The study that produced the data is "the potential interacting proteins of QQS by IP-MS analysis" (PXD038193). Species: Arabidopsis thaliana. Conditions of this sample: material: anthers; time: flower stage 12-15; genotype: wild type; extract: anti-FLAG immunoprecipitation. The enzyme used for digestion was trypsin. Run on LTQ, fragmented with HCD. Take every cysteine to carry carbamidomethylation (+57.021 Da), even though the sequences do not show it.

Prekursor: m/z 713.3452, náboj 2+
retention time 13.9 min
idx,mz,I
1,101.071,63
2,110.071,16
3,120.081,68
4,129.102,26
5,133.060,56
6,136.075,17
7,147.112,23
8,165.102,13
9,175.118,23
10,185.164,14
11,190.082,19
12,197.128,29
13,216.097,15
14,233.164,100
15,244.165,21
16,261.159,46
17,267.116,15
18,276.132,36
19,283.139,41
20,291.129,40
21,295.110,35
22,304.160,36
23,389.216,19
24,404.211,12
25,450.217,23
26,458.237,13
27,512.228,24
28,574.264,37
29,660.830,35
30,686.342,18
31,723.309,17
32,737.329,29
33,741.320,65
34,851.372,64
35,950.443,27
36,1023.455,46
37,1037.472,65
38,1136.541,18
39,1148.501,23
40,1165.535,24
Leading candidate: IFQSVNGTESSEK [99%]
PTMs: none
Backbone bonds with an ion: 7 of 12
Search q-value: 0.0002
Observed mass: 1424.676 Da
Peak labels: 101.071 = imm Q, 120.081 = imm F, 129.102 = y1-18, 147.112 = y1, 216.097 = internal QS, 233.164 = a2, 261.159 = b2, 276.132 = internal FQ, 389.216 = b3, 450.217 = y4, 458.237 = b4-18, 574.264 = y11-18(2+), 737.329 = y7, 851.372 = y8, 950.443 = y9, 1037.472 = y10, 1148.501 = y11-17, 1165.535 = y11